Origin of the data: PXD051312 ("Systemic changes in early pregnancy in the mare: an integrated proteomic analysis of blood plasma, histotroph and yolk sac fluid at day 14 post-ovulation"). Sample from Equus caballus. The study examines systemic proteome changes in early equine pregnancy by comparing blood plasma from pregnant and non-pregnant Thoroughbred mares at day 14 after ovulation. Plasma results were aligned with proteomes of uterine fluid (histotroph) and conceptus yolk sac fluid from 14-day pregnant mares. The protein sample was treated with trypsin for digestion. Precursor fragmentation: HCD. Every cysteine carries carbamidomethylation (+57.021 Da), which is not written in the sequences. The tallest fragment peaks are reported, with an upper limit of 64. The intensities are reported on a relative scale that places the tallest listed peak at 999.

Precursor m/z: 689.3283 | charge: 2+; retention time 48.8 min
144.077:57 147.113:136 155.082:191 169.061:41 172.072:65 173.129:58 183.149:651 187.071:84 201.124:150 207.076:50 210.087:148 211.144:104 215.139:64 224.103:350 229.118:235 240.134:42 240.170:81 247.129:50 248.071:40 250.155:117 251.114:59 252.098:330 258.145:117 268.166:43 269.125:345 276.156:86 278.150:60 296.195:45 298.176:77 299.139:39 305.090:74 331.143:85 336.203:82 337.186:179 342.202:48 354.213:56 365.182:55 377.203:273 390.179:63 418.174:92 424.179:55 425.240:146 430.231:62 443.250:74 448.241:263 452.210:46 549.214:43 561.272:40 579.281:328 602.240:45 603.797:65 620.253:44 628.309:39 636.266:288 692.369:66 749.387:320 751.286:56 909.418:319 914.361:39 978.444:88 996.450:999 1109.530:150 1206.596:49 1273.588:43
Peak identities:
| m/z | ion |
|---|---|
| 147.113 | y1 +K |
| 276.156 | y2 +E |
| 377.203 | y3 +T |
| 448.241 | y4 +A |
| 579.281 | y5 +M |
| 692.369 | y6 +I |
| 749.387 | y7 +G |
| 909.418 | y8 +C |
| 996.450 | y9 +S |
| 1109.530 | y10 +I |
| 1206.596 | y11 +P |
| 603.797 | y11++ |
| 172.072 | b2 +NG |
| 269.125 | b3 +P |
| 258.145 | y2-H2O |
| 430.231 | y4-H2O |
| 561.272 | y5-H2O |
| 978.444 | y9-H2O |
| 251.114 | b3-H2O |
| 252.098 | b3-NH3 |
| 365.182 | b4-NH3 |
| 452.210 | b5-NH3 |
| 144.077 | a2 |
| 155.082 | internal GP |
| 173.129 | internal IS-CO |
| 183.149 | internal PI-CO |
| 201.124 | internal IS |
| 211.144 | internal PI |
| 248.071 | internal SC |
| 268.166 | internal GPI |
| 298.176 | internal PIS |
| 305.090 | internal SCG |
| 331.143 | internal CGI |
| 418.174 | internal ISCG |
| 628.309 | internal PISCGI |
Interpretation: NGPISCGIMATEK, probability 99%
Calculated mass: 1376.6428 Da
Precursor mass error: -0.6 ppm
Share of listed intensity explained: 69%
Backbone bonds with an ion: 11 of 12
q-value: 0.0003
Taxon: Equus caballus
Observed mass: 1376.642 Da
Stretches of unproven order: N1-G2